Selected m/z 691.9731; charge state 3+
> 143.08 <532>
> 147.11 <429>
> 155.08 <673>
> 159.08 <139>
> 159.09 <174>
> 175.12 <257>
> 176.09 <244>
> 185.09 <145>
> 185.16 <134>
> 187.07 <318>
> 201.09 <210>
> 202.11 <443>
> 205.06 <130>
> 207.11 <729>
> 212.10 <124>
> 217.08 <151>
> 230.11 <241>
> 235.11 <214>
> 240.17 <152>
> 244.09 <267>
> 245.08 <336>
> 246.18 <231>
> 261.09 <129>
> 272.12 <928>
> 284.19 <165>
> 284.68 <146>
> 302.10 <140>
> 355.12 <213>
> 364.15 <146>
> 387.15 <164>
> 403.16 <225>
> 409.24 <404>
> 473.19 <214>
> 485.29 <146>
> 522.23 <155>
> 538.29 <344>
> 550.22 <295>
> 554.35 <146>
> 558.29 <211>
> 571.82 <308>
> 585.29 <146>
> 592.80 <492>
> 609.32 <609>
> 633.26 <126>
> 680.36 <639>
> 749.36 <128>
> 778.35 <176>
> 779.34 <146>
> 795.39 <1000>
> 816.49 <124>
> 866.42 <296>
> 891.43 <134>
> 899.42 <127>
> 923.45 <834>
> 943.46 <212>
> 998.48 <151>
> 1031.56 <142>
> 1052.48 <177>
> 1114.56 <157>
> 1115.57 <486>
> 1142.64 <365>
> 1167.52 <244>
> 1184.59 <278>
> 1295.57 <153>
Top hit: AAEMFTQGADEGADAAEYVK
Assignment confidence: 99%
Modified residues: none
Precursor error: -1.1 ppm
Share of listed intensity explained: 54%
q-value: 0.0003
Taxon: Ectocarpus siliculosus
Observed mass: 2072.897 Da
Residues whose order the peaks leave open: F5-Q7, G8-A9
Ions assigned: 795.39 y7, 272.12 b3, 923.45 y9, 680.36 y6, 609.32 y5, 143.08 b2, 147.11 y1, 409.24 y3, 538.29 y4, 245.08 int(DE), 187.07 int(AD), 866.42 y8, 244.09 int(GAD), 1167.52 y11, 230.11 int(TQ), 246.18 y2, 403.16 b4, 201.09 int(AE), 1052.48 y10, 387.15 int(DAAE), 1295.57 y13, 217.08 int(DE-CO), 779.34 b7, 364.15 int(AEY), 302.10 int(DEG), 159.08 int(AD-CO), 261.09 int(EM), 633.26 b6-H2O, 212.10 int(TQ-H2O)

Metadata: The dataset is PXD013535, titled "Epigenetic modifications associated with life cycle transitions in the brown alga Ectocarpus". Source organism: Ectocarpus siliculosus. The protein sample was treated with trypsin for digestion. Acquisition: HCD on Q Exactive HF-X.